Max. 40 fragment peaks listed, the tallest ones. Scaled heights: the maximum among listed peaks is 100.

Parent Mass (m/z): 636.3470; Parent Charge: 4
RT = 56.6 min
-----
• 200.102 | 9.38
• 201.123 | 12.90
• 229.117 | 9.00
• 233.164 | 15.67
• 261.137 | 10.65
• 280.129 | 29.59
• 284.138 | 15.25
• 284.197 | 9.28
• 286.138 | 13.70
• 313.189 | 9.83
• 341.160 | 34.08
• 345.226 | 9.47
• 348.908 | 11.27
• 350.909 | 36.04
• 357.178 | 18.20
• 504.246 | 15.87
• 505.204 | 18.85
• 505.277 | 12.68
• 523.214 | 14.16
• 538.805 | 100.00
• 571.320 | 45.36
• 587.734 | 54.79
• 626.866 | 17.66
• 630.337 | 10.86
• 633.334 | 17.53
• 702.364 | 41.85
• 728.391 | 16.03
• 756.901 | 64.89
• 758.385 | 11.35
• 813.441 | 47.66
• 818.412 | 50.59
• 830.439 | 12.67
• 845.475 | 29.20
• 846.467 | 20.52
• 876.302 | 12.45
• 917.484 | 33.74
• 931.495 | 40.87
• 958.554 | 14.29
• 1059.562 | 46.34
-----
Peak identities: 345.23 y3; 571.32 y5; 702.36 y6; 931.50 y8; 1059.56 y9; 728.39 y12^2; 756.90 y13^2; 813.44 y14^2; 505.28 b5; 633.33 b6; 818.41 b8; 917.48 b9; 200.10 int(AQ); 284.14 int(PW); 341.16 int(GPW)
Potential peptides:
* KSFAAQANVIGPWIQTKMPEIGR | near certain, 99%
Modified residues: none | Precursor error: +2.5 ppm | Observed mass: 2541.359 Da

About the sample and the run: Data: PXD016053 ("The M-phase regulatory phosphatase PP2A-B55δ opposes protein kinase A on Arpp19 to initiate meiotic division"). Sample from Xenopus laevis. Proteolysis: trypsin. Spectrometer: Q Exactive Plus.